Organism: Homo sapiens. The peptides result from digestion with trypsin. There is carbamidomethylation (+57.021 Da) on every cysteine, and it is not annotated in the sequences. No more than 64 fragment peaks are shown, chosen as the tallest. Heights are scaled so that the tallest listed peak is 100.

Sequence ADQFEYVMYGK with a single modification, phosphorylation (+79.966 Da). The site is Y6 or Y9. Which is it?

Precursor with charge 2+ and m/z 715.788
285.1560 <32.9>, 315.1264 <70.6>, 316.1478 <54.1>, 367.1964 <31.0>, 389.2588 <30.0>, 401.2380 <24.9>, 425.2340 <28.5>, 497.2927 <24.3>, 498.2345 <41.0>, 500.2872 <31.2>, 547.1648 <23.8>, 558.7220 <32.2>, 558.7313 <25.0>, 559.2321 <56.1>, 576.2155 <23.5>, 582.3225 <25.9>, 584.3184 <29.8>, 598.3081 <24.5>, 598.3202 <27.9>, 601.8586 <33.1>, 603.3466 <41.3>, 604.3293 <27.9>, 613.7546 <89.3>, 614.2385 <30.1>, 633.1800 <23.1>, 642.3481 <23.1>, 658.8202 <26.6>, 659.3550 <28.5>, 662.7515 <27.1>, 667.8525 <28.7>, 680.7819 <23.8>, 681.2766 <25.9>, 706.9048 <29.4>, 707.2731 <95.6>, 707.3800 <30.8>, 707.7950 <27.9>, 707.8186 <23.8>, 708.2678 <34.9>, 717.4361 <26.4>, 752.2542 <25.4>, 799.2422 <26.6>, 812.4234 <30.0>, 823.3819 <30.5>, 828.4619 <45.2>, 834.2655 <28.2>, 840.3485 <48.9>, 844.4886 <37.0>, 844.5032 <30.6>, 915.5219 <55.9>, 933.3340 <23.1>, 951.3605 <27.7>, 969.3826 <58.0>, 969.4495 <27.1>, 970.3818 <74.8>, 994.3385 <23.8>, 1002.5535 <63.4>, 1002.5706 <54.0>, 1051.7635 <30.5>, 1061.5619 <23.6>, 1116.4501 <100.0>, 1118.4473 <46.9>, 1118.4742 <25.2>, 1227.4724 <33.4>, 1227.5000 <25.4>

Result: site Y6, ADQFEY(ph)VMYGK. A modification at Y6 accounts for y3 at 367.1964, y4 at 498.2345 and b6 at 834.2655, whereas one at Y9 does not.

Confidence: 99%
Explained peaks: y3 at 367.1964 | y4 at 498.2345 | y6 at 840.3485 | y7 at 969.3826 | y8 at 1116.4501 | y8 2+ at 558.7313 | b3 at 315.1264 | b6 at 834.2655 | b7 at 933.3340 | y7-H2O at 951.3605 | y9-NH3 at 1227.4724 | y9-H2O 2+ at 613.7546 | y9-NH3 2+ at 614.2385 | prec-NH3 2+ at 707.2731
Looks chimeric with: IDSLSAQLSQLQK (2+, m/z 715.90): b3 at 316.1478 | y5 at 603.3466 | y7 at 844.4886 | y8 at 915.5219 | y9 at 1002.5535